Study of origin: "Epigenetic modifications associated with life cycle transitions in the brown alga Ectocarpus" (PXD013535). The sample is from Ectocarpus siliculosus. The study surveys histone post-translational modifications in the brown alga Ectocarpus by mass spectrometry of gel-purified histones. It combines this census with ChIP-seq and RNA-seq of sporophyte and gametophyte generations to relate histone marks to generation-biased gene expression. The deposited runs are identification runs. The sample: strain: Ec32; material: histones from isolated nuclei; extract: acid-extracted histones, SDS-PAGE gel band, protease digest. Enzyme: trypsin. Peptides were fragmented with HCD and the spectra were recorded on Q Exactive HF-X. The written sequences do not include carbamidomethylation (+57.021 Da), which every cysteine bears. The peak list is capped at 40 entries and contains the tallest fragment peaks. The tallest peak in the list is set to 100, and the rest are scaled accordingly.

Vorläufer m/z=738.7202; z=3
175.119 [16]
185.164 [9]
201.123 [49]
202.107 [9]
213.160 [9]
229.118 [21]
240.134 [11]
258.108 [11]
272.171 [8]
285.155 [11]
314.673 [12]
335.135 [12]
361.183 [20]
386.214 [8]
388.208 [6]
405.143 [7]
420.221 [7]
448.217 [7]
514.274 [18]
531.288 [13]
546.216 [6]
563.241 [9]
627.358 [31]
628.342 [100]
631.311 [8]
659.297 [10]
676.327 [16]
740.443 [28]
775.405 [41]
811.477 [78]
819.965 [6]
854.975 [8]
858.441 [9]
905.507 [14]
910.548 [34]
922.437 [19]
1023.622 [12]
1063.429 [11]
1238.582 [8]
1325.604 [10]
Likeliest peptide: AGEM(+15.99)TADEIEKLVAIIQNPR
Probability correct: 0.99
Alternative assignments: none close
Modified residues: oxidation on M4
Monoisotopic mass: 2213.1362 Da
Bonds covered: 13 of 19
Source protein: 40S ribosomal protein S18 (Esi_0174_0006, D8LGL2)
Order not shown by the fragments: A1-E3, A6-E10
Fragment assignments:
175.119 [16] y1+
185.164 [9] unknown
201.123 [49] unknown
202.107 [9] unknown
213.160 [9] unknown
229.118 [21] unknown
240.134 [11] unknown
258.108 [11] b3+
272.171 [8] y2+
285.155 [11] unknown
314.673 [12] unknown
335.135 [12] unknown
361.183 [20] unknown
386.214 [8] y3+
388.208 [6] unknown
405.143 [7] b4+
420.221 [7] unknown
448.217 [7] unknown
514.274 [18] y4+
531.288 [13] unknown
546.216 [6] unknown
563.241 [9] unknown
627.358 [31] y5+
628.342 [100] unknown
631.311 [8] unknown
659.297 [10] unknown
676.327 [16] unknown
740.443 [28] y6+
775.405 [41] unknown
811.477 [78] y7+
819.965 [6] unknown
854.975 [8] y15++
858.441 [9] unknown
905.507 [14] y16++
910.548 [34] y8+
922.437 [19] unknown
1023.622 [12] y9+
1063.429 [11] b10+
1238.582 [8] unknown
1325.604 [10] unknown
Another precursor seems to contribute: DLYGNIVLSGGTTM(+15.99)FPGIGER (3+), giving b2+ 229.118, y3+ 361.183, y5+ 531.288, y6+ 628.342, b6+ 676.327, y7+ 775.405, y12+ 1238.582